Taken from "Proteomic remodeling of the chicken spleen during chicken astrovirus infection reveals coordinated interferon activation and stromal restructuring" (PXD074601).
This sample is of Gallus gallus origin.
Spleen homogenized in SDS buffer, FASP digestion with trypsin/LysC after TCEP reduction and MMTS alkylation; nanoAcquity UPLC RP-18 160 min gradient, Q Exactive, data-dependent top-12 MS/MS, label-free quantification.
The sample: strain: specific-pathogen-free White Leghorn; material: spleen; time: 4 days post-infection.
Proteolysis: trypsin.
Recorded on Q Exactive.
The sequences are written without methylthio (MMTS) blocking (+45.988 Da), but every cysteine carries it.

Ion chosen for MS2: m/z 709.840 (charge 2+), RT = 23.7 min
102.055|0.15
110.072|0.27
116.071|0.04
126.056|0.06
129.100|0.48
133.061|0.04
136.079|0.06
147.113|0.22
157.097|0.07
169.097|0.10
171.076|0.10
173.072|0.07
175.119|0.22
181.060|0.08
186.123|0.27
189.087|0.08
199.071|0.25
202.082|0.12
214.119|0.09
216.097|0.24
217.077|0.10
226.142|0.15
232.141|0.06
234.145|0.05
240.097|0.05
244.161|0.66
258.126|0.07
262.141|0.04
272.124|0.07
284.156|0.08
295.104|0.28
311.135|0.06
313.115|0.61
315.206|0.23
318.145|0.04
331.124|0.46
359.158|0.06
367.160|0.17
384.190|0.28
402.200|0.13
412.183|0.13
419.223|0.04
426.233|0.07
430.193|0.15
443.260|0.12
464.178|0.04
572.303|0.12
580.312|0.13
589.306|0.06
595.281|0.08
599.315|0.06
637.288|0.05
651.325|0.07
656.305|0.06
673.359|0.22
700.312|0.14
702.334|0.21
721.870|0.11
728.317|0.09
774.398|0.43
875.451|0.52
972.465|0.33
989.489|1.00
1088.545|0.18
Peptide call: ESNVNTTTEQAPK (confident, 99%)
Modifications: none | Molecular formula: C57H95N17O25 | Intensity explained: 54% | Bond coverage: 8 of 12 | Protein: La-related protein 7 (LARP7, A0A8V0XBH7) | Protein positions: 301-313 | Precursor neutral mass: 1417.665 Da
Assigned peaks: 102.06: a1 | 147.11: y1 | 169.10: int(AP) | 186.12: int(NV-CO) | 189.09: a2 | 199.07: b2-H2O | 202.08: int(SN) | 214.12: int(NV) | 216.10: int(NT) | 313.12: b3-H2O | 315.21: y3 | 331.12: b3 | 359.16: int(TEQ) | 402.20: a4 | 412.18: b4-H2O | 426.23: y4-NH3 | 430.19: b4 | 443.26: y4 | 572.30: y5 | 728.32: b7-H2O | 774.40: y7 | 875.45: y8 | 972.47: y9-NH3 | 989.49: y9